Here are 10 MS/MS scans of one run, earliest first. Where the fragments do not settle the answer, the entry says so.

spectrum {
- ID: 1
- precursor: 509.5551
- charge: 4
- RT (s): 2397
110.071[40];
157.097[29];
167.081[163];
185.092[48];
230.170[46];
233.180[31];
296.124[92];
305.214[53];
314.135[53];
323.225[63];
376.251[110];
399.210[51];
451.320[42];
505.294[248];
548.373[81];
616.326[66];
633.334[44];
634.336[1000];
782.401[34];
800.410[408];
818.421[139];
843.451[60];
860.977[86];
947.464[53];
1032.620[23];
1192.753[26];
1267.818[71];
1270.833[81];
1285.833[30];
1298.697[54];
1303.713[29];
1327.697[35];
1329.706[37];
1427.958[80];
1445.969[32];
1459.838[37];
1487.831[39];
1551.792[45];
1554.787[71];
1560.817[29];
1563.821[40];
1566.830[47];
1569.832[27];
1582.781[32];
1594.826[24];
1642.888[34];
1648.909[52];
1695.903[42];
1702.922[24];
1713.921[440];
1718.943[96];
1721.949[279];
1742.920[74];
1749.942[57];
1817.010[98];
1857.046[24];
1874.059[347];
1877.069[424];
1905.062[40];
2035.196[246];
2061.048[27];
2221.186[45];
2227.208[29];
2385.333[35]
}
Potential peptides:
  [TMTpro]-K[TMTpro]LAAAEGSEPK[TMTpro] and a sodium ion in place of a proton (+21.982 Da), position not fixed by the fragments 30%
Annotated peaks: {"305.21": "intact tag", "451.32": "y1", "505.29": "prec-NH3++++", "548.37": "y2", "843.45": "y5", "1192.75": "b6", "1298.70": "y10", "1459.84": "a9", "1487.83": "b9", "2035.20": "prec"}

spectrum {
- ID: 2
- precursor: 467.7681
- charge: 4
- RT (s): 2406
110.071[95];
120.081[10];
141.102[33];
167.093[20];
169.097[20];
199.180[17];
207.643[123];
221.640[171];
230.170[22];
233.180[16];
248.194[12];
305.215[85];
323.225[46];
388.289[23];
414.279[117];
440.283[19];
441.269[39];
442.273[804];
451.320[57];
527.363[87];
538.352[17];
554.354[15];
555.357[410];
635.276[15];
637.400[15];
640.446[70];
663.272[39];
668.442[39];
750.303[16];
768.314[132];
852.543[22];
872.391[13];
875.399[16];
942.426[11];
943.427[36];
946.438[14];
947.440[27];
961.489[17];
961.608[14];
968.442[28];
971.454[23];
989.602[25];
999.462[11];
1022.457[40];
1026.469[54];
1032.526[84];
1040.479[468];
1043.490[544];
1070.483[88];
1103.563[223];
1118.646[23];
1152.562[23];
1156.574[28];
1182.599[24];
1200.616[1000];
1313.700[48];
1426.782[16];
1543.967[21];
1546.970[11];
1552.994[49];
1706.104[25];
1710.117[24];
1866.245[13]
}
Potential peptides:
  [TMTpro]-HLIPAANTGESK[TMTpro] plus a sodium ion in place of a proton (+21.982 Da), site not determined 90%
Protein: 14-3-3 protein epsilon (Ywhae, P62260)
Annotated peaks: {"110.07": "immonium H", "141.10": "internal PA-CO", "169.10": "internal PA", "221.64": "b1++", "305.22": "intact tag", "414.28": "a1", "442.27": "b1", "451.32": "y1", "527.36": "a2", "538.35": "y2", "555.36": "b2", "640.45": "a3", "668.44": "b3", "961.49": "y6", "1032.53": "y7", "1103.56": "y8", "1182.60": "y9-H2O", "1200.62": "y9", "1313.70": "y10", "1426.78": "y11"}

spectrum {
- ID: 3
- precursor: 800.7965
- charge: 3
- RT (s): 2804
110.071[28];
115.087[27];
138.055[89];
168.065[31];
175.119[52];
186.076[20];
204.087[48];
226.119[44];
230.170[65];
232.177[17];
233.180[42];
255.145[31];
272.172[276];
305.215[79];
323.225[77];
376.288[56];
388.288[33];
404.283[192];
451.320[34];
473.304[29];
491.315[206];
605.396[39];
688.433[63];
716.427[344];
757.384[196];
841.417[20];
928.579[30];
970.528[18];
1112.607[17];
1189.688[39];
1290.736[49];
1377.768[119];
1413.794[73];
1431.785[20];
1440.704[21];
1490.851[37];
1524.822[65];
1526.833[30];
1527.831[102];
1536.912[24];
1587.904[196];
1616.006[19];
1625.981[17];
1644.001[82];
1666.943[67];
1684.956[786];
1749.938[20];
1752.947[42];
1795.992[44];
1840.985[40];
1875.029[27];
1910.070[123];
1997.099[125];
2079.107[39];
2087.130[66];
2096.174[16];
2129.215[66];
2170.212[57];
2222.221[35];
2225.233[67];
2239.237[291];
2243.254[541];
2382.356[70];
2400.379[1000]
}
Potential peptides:
  [TMTpro]-VSPQPPLSTK[TMTpro]PSTAEPR 99%
Modified residues: a TMTpro tag on the N-terminus and a TMTpro tag on K10; Monoisotopic mass: 2399.3670 Da; Share of listed intensity explained: 66%; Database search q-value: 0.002; Protein: Protein bassoon (Bsn, O88778)
Annotated peaks: {"175.12": "y1", "226.12": "internal PQ", "255.15": "y2-NH3", "272.17": "y2", "305.22": "intact tag", "376.29": "a1", "404.28": "b1", "473.30": "b2-H2O", "491.32": "b2", "688.43": "a4", "716.43": "b4", "757.38": "y7", "928.58": "internal PPLSTK[TMTpro]", "1189.69": "y8", "1290.74": "y9", "1377.77": "y10", "1490.85": "y11", "1587.90": "y12", "1616.01": "a10", "1625.98": "b10-H2O", "1644.00": "b10", "1666.94": "y13-H2O", "1684.96": "y13", "1795.99": "y14-NH3", "1910.07": "y15", "1997.10": "y16", "2129.22": "b15", "2400.38": "prec"}

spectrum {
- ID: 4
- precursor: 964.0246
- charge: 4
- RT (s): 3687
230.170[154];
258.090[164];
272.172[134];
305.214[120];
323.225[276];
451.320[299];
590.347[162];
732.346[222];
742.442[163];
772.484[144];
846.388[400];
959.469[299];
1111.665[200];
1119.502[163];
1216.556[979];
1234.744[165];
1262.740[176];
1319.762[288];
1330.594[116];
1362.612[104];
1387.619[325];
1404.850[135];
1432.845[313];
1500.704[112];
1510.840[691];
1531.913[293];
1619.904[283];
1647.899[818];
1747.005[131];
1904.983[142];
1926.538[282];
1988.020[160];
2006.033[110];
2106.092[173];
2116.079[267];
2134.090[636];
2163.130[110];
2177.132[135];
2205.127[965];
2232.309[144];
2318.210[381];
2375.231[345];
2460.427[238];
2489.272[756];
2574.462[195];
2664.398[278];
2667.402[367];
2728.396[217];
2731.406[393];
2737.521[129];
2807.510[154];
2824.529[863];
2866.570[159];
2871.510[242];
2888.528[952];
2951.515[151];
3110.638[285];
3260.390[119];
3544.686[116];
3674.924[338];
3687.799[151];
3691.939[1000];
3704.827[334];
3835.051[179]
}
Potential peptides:
  [TMTpro]-ASVRPPAPAGPAWRGRPPPPRSSSC[Carbamidomethyl]SGGPRPAASR with an M+1 precursor 60%
  [TMTpro]-LFSSGTRGTLDPYEGQEVMVRAMLAFLQK[TMTpro] 15%
The fragments do not clearly separate these candidates.
Annotated peaks (best match): {"305.21": "intact tag", "2116.08": "y21-H2O", "2134.09": "y21", "2737.52": "b24"}

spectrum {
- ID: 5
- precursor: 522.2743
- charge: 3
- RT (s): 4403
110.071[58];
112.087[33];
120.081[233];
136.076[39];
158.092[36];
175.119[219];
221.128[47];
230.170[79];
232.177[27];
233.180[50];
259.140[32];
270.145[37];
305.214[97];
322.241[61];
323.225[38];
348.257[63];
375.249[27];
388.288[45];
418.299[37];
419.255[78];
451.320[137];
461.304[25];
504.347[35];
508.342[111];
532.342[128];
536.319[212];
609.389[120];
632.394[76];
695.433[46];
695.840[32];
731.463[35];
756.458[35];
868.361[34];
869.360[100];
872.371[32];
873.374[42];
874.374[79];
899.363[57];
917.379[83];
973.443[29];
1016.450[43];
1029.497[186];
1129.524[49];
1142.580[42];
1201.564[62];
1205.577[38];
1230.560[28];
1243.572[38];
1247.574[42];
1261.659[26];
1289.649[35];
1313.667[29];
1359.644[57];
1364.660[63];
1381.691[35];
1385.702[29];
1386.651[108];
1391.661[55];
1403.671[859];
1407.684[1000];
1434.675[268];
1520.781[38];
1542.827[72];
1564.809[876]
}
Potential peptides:
  [TMTpro]-NLVC[Carbamidomethyl]TDLFTR + a sodium ion in place of a proton (+21.982 Da) (site open) 90%
Protein: Probable ATP-dependent RNA helicase DDX6 (Ddx6, D3ZD73)
Annotated peaks: {"112.09": "immonium R-NH3", "120.08": "immonium F", "158.09": "y1-NH3", "175.12": "y1", "259.14": "y2-NH3", "305.21": "intact tag", "419.26": "b1", "504.35": "a2", "532.34": "b2", "536.32": "y4", "917.38": "y7-NH3", "1016.45": "y8-NH3", "1029.50": "b6", "1129.52": "y9-NH3", "1142.58": "b7", "1261.66": "a8", "1289.65": "b8", "1564.81": "prec"}

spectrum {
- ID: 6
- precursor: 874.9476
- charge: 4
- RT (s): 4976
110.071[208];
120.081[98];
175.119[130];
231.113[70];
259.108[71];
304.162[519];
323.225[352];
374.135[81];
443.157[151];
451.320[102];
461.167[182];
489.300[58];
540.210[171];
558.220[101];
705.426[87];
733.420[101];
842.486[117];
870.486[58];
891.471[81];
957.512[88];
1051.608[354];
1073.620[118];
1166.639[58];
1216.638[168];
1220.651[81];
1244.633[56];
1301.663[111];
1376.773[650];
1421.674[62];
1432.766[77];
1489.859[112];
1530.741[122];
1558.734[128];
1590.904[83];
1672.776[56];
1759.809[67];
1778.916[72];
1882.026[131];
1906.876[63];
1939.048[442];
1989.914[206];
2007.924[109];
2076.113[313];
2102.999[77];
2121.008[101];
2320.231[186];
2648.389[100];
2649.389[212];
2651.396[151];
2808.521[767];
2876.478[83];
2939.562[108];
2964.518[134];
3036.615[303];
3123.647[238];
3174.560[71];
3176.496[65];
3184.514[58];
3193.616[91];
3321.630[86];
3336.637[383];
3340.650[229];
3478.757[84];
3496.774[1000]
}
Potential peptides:
  [TMTpro]-Q[Ammonia-loss]FDSPMPSPFHGGSFTLPLDTVK[TMTpro]DER 65%
Annotated peaks: {"110.07": "immonium H", "120.08": "immonium F", "175.12": "y1", "304.16": "y2", "1051.61": "y6", "1166.64": "y7", "1376.77": "y9", "1421.67": "b10", "1489.86": "y10", "1530.74": "a11", "1558.73": "b11", "1590.90": "y11", "1672.78": "b13", "1759.81": "b14", "1882.03": "y14", "1906.88": "b15", "1939.05": "y15", "1989.91": "b16-H2O", "2007.92": "b16", "2076.11": "y16", "2103.00": "b17-H2O", "2121.01": "b17", "2320.23": "y18", "3193.62": "b24", "3496.77": "prec"}

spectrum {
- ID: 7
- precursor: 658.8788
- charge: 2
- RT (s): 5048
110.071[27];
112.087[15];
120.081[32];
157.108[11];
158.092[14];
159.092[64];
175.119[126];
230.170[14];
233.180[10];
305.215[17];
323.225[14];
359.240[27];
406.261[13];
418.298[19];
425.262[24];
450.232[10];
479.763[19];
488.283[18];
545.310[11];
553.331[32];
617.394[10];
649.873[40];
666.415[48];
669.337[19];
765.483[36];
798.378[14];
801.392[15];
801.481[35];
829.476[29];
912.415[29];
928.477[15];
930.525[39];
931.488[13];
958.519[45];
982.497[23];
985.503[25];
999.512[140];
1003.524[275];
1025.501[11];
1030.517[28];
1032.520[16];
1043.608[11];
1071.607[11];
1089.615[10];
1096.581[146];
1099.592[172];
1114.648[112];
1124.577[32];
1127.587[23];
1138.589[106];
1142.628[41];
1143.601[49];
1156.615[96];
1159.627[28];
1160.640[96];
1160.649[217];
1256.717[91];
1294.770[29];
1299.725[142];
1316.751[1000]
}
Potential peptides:
  [TMTpro]-LLFEELAR and a sodium ion in place of a proton (+21.982 Da), position not fixed by the fragments 40%
Annotated peaks: {"112.09": "immonium R-NH3", "120.08": "immonium F", "157.11": "y1-H2O", "158.09": "y1-NH3", "175.12": "y1", "305.22": "intact tag", "359.24": "y3", "418.30": "b1", "450.23": "y7++", "488.28": "y4", "649.87": "prec-H2O++", "801.48": "a4", "829.48": "b4", "930.53": "a5", "958.52": "b5", "1043.61": "a6", "1071.61": "b6", "1316.75": "prec"}

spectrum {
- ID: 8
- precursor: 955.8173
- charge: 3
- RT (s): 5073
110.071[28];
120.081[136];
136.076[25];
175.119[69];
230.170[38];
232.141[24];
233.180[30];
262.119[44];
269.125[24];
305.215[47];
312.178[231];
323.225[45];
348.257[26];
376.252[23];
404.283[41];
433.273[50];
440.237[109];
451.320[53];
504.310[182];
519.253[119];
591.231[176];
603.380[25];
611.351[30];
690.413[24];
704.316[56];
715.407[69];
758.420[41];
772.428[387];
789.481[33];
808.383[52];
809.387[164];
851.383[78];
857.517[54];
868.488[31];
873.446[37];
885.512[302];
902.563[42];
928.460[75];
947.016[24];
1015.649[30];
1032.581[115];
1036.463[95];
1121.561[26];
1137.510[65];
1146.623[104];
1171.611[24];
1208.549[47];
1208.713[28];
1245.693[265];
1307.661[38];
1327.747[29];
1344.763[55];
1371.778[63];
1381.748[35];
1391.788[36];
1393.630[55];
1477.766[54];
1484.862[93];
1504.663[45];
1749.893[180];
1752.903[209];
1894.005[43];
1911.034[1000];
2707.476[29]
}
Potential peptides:
  [TMTpro]-AGAPNGLFNVVQGGAATGQFLC[Trioxidation]QHR 90%
Modified residues: a TMTpro tag on the N-terminus and trioxidation on C22; Monoisotopic mass: 2864.4312 Da; Share of listed intensity explained: 51%; Protein: 4-trimethylaminobutyraldehyde dehydrogenase (Aldh9a1, Q9JLJ3)
Annotated peaks: {"110.07": "immonium H", "120.08": "immonium F", "175.12": "y1", "262.12": "internal FN", "269.13": "internal PNG", "305.22": "intact tag", "312.18": "y2", "348.26": "a1", "376.25": "b1", "433.27": "b2", "440.24": "y3", "504.31": "b3", "591.23": "y4", "704.32": "y5", "715.41": "b5", "772.43": "b6", "851.38": "y6", "857.52": "a7", "868.49": "b7-NH3", "885.51": "b7", "1032.58": "b8", "1036.46": "y8", "1137.51": "y9", "1146.62": "b9", "1208.55": "y10", "1245.69": "b10", "1344.76": "b11", "1393.63": "y13", "1504.66": "y14-NH3"}

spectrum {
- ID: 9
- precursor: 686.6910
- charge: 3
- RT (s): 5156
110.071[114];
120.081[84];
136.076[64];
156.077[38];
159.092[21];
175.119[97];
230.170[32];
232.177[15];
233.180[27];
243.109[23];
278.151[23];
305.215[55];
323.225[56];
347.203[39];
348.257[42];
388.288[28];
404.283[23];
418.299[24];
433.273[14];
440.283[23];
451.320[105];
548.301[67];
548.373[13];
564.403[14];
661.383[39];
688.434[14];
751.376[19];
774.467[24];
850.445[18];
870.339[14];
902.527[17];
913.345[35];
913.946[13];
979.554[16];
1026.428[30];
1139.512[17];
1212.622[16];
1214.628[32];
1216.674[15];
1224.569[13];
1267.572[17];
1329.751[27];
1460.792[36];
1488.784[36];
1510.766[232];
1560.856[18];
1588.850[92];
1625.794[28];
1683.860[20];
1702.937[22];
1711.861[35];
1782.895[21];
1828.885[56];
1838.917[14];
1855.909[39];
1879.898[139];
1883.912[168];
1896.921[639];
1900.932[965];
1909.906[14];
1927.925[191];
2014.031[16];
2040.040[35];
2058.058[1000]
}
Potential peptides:
  [TMTpro]-QDLLQLLGSC[Carbamidomethyl]QEATR + a sodium ion in place of a proton (+21.982 Da) (site open) 90%
Protein: UMP-CMP kinase 2, mitochondrial (Cmpk2, D3ZC63)
Annotated peaks: {"175.12": "y1", "305.22": "intact tag", "347.20": "y3", "433.27": "b1", "548.30": "b2", "661.38": "b3", "774.47": "b4", "902.53": "b5", "913.35": "y8-NH3", "1026.43": "y9-NH3", "1139.51": "y10-NH3", "1267.57": "y11-NH3", "1510.77": "y13", "1625.79": "y14", "1683.86": "a12", "1711.86": "b12", "1782.90": "b13", "2058.06": "prec"}

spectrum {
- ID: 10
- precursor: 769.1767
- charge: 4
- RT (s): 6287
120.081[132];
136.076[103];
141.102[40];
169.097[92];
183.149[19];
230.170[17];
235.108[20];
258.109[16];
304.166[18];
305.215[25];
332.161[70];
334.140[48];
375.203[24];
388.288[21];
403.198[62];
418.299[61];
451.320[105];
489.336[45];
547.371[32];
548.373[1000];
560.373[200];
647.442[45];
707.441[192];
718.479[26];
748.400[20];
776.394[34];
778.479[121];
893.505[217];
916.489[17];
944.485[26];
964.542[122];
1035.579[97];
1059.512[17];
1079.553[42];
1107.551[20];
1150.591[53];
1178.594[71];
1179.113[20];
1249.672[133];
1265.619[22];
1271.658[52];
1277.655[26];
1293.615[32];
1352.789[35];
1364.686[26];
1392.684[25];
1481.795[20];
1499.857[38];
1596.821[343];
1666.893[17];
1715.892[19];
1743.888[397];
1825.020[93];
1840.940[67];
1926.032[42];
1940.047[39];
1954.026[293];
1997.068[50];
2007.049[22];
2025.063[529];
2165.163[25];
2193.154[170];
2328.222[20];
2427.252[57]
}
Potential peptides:
  [TMTpro]-IAAFADAAVDPIDFPLAPAYAVPK[TMTpro], carrying a sodium ion in place of a proton (+21.982 Da) at an undetermined site 90%
Protein: Acetyl-CoA acetyltransferase, mitochondrial (Acat1, P17764)
Annotated peaks: {"120.08": "immonium F", "136.08": "immonium Y", "141.10": "internal AP-CO", "169.10": "internal AP", "235.11": "internal AY", "258.11": "internal ADA", "305.22": "intact tag", "332.16": "internal PAY", "334.14": "internal FAD", "403.20": "internal APAY", "418.30": "b1", "451.32": "y1", "489.34": "b2", "548.37": "y2", "560.37": "b3", "647.44": "y3", "707.44": "b4", "718.48": "y4", "778.48": "b5", "893.51": "b6", "964.54": "b7", "1035.58": "b8", "1249.67": "b10", "1596.82": "b13", "1715.89": "a14", "1743.89": "b14", "1825.02": "y14", "1840.94": "b15", "1926.03": "a16", "1940.05": "y15", "1954.03": "b16", "1997.07": "a17", "2007.05": "b17-H2O", "2025.06": "b17", "2165.16": "a19", "2193.15": "b19", "2427.25": "b21"}

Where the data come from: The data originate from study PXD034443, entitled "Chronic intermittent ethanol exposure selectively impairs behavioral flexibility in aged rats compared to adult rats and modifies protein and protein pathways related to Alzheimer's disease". Sample species: Rattus norvegicus. Sample conditions: material: hippocampus; time: aged (70 weeks old at start); tmt mix: ethanol gavage and water gavage rats; fraction: 9. Enzyme used for proteolysis: trypsin. Analysis was carried out on Q Exactive HF.